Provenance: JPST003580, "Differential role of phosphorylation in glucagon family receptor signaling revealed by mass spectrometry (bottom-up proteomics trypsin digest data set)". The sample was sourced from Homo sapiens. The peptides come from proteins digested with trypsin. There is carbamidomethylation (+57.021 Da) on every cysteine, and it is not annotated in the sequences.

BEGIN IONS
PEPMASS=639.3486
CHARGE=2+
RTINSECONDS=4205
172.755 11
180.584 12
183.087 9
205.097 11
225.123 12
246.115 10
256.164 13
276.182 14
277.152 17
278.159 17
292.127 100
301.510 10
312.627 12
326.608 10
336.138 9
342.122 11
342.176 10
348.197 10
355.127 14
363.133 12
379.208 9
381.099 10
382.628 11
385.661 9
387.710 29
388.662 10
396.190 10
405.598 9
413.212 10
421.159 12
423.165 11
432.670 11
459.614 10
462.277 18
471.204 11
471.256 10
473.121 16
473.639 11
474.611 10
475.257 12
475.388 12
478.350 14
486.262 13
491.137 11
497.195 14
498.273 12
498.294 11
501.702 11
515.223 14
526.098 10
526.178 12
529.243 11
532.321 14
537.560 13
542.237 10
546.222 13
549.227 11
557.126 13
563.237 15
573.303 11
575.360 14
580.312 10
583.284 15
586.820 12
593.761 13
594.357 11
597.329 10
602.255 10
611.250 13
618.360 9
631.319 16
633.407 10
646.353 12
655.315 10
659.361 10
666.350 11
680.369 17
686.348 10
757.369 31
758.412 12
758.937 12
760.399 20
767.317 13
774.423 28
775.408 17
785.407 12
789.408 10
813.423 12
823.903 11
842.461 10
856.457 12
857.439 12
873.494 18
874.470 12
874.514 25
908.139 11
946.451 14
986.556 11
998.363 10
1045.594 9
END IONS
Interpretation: YLALANQVLSW
How sure: 0.99
Alternatives: none in contention
Calculated monoisotopic mass: 1276.6816 Da | Explained intensity: 19% | Backbone bonds with an ion: 8 of 10 | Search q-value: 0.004 | Protein: Exportin-4 (XPO4, Q9C0E2) | Protein positions: 226-236
Ion assignments: y1 at 205.097, b2 at 277.152, y2 at 292.127, b3 at 348.197, y4-H2O at 486.262, b5 at 532.321, a6 at 618.360, b6 at 646.353, b7 at 774.423, b8-NH3 at 856.457, b8 at 873.494, b9 at 986.556